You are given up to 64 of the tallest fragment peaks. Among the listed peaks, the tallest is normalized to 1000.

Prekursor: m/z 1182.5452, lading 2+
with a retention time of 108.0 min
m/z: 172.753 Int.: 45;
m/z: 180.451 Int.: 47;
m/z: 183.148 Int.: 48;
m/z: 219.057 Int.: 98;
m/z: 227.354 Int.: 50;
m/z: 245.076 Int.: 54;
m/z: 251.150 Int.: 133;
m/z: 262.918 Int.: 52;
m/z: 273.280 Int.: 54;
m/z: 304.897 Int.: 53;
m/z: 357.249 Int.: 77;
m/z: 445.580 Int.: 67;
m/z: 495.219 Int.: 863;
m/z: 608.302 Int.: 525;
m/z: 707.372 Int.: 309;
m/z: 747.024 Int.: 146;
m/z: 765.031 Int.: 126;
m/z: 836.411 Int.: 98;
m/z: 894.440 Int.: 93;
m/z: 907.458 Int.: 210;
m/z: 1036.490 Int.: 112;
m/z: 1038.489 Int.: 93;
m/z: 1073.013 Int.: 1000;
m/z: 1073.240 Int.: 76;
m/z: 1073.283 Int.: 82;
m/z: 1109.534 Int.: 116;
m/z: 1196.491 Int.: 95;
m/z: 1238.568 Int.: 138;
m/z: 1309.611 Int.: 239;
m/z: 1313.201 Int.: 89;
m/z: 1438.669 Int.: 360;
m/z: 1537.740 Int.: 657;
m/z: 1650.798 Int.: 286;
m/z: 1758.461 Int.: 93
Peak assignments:
y9	907.458
y10 +M	1038.489
y11 +A	1109.534
y12 +E	1238.568
y14 +AE	1438.669
Candidates:
#1 ENASPAPGTTAEEAMSRGPPPAPE (about even, 60%)
Observed mass: 2363.076 Da

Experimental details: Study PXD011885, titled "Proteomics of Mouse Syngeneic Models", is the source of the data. organism=Mus musculus. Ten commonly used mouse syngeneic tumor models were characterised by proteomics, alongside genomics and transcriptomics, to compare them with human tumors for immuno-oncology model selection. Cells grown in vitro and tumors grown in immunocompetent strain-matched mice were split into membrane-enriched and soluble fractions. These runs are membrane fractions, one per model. Conditions of this sample: strain: 4T1; tumor type: breast cancer; extract: membrane-enriched fraction. Proteolysis was carried out with trypsin. The instrument in this experiment was Q Exactive; ions were fragmented by HCD.